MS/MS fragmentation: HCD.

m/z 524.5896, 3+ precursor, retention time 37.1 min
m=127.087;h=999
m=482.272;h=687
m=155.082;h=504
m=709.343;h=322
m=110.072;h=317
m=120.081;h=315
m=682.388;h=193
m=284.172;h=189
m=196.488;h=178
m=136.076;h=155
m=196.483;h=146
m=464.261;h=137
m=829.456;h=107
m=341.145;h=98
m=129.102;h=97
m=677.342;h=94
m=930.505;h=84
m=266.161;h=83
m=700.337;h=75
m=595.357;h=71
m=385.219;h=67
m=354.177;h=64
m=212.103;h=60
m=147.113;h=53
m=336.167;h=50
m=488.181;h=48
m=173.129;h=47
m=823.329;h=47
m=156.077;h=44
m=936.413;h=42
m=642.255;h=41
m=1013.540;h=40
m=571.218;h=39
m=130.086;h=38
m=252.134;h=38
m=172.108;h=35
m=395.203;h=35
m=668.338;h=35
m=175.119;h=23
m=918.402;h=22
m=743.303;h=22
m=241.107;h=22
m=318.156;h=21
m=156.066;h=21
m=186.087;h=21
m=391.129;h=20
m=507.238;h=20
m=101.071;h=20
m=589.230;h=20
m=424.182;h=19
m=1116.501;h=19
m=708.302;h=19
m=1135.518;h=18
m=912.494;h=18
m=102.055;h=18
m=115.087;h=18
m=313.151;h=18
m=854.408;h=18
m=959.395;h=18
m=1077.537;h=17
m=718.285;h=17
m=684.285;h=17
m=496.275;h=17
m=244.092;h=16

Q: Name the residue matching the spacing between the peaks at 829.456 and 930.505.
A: The separation is 101.049, consistent with threonine (T) at residue mass 101.048.

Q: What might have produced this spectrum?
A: GPPGGEM(+15.99)TFSIPTHK
Confidence in the match: 0.99

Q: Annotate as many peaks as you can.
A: 127.09: a2, 482.27: y4, 155.08: b2, 709.34: y13^2, 110.07: immonium H, 120.08: immonium F, 682.39: y6, 284.17: y2, 464.26: y4-18, 829.46: y7, 341.15: internal-PGGE, 129.10: y1-18, 677.34: y13-64^2, 930.51: y8, 266.16: y2-18, 700.34: y13-18^2, 595.36: y5, 385.22: y3, 212.10: internal-PGG, 147.11: y1, 336.17: internal-PTH, 488.18: internal-PGGEM(+15.99), 642.26: b7, 1013.54: y9-64, 130.09: y1-17, 252.13: b3, 743.30: b8, 318.16: internal-PTH-18, 391.13: internal-GGEM(+15.99), 589.23: internal-PGGEM(+15.99)T, 912.49: y8-18, 102.06: immonium E, 959.40: b10-18, 1077.54: y9, 244.09: internal-GGE

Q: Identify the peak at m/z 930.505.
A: m/z 930.505 is due to y8, that is, the last 8 residues (TFSIPTHK), charge 1+.

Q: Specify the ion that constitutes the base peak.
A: Identity of m/z 127.087: a2 - the first 2 residues (GP), charge 1+, minus CO.